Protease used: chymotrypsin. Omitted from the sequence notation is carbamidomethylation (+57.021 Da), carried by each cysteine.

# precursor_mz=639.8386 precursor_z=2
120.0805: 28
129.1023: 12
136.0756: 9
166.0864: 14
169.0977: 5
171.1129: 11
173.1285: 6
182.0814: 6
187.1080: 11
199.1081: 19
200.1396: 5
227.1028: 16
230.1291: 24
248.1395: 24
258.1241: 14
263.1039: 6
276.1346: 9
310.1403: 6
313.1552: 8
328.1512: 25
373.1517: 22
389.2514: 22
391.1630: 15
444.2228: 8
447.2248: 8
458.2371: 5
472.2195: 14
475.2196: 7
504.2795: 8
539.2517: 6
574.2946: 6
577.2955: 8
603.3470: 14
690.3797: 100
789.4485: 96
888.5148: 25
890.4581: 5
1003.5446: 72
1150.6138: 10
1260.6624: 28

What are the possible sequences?
QFDVVSVDRTL, 99%

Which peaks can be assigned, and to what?
389.2514,y3
504.2795,y4
603.3470,y5
690.3797,y6
789.4485,y7
888.5148,y8
1003.5446,y9
1150.6138,y10
276.1346,b2
391.1630,b3
574.2946,b10++
258.1241,b2-H2O
373.1517,b3-H2O
472.2195,b4-H2O
248.1395,a2
169.0977,int(VS-H2O)
187.1080,int(VS)
263.1039,int(FD)
458.2371,int(SVDR)
120.0805,imm. F

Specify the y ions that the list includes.
y3, y4, y5, y6, y7, y8, y9 and y10.

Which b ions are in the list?
b2, b3 and b10.

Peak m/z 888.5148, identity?
The peak at m/z 888.5148 is y8: the last 8 residues (VVSVDRTL), charge 1+.